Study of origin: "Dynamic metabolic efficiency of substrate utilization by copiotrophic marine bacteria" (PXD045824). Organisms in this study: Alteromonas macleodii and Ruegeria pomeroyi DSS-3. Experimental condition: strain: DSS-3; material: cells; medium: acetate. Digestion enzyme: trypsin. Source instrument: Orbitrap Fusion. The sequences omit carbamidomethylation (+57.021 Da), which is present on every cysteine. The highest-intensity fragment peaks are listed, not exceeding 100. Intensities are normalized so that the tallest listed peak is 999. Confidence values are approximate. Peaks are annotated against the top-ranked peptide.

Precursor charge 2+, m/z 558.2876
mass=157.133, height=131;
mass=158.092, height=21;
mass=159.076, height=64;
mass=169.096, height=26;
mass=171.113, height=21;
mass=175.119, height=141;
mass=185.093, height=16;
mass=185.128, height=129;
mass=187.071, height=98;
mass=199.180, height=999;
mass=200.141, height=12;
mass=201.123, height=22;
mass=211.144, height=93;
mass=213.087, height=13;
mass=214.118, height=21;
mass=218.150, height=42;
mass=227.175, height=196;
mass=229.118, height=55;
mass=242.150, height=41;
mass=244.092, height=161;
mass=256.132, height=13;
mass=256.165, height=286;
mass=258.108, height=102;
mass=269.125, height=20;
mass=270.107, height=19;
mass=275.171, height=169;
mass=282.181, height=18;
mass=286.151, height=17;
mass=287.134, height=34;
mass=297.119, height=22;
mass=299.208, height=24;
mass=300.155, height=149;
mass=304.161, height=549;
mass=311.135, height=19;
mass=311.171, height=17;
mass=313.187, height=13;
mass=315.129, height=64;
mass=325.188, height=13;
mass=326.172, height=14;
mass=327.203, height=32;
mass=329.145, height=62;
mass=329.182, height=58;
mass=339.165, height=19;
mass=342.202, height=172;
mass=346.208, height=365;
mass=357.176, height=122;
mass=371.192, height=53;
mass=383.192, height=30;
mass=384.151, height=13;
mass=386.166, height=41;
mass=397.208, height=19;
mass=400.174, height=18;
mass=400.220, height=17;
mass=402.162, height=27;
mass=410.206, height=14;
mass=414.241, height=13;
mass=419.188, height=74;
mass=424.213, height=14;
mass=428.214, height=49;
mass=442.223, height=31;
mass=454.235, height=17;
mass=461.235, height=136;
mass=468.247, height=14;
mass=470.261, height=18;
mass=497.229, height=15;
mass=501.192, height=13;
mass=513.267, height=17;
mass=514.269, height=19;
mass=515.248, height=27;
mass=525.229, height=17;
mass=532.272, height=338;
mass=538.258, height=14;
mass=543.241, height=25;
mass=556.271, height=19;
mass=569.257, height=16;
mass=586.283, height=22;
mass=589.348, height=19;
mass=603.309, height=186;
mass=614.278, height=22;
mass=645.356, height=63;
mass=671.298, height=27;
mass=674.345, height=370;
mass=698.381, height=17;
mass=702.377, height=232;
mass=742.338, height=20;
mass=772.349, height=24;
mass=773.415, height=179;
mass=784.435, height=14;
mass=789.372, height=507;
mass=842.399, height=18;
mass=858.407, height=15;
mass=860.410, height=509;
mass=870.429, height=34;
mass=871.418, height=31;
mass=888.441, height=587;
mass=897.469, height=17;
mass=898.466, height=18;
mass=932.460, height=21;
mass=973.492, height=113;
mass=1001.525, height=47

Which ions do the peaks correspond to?
158.092 is y1-NH3; 175.119 is y1; 256.165 is b3; 258.108 is int(ADA); 286.151 is y2-H2O; 287.134 is y2-NH3; 299.208 is a4; 300.155 is int(LAD); 304.161 is y2; 327.203 is b4; 329.145 is int(ADAA); 371.192 is int(ALAD); 402.162 is y3-NH3; 419.188 is y3; 513.267 is b6; 515.248 is y4-NH3; 532.272 is y4; 586.283 is y5-NH3; 603.309 is y5; 674.345 is y6; 772.349 is y7-NH3; 789.372 is y7; 842.399 is y8-H2O; 860.410 is y8; 973.492 is y9

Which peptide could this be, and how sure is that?
AALADAALDER
Confidence in the match: 99%